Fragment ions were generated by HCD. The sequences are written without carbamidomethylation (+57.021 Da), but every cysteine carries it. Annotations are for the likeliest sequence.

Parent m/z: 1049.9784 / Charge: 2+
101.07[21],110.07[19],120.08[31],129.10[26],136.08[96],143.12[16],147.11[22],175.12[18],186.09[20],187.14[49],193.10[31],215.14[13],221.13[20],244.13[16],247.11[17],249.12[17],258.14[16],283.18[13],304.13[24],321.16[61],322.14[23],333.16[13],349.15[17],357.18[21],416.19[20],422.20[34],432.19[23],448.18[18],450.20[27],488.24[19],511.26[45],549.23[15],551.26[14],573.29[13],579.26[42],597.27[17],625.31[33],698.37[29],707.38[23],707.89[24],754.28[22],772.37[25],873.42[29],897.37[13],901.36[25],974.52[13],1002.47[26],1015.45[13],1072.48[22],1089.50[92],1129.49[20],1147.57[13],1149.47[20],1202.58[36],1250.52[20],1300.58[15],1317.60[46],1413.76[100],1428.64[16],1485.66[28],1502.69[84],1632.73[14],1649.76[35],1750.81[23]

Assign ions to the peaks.
101.07: a(2); 110.07: Imm-H; 120.08: Imm-F; 136.08: Imm-Y; 186.09: b(3); 221.13: internal TF-CO; 249.12: internal TF; 304.13: internal GYT-H2O; 321.16: a(4); 322.14: internal GYT; 333.16: internal FGQ; 349.15: b(4); 357.18: y(4)-NH3; 422.20: a(5); 432.19: b(5)-H2O; 448.18: internal FGQD; 450.20: b(5); 511.26: y(5); 579.26: b(6)-H2O; 597.27: b(6); 625.31: y(6); 772.37: y(7); 873.42: y(8); 897.37: b(9); 1002.47: y(9); 1072.48: y(10)-NH3; 1089.50: y(10); 1202.58: y(11); 1300.58: y(12)-NH3; 1317.60: y(12); 1428.64: y(13)-NH3; 1485.66: y(14)-NH3; 1502.69: y(14); 1632.73: y(15)-NH3; 1649.76: y(15); 1750.81: y(16)

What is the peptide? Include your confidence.
GAGYTFGQDISETFNHANGL [high, 99%]

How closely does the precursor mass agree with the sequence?
Using the theoretical m/z of 1049.9769, one obtains an error of +1.5 ppm.

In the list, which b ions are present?
b3, b4, b5, b6 and b9.

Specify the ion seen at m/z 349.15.
m/z 349.15 is due to b(4), that is, the first 4 residues (GAGY), charge 1+.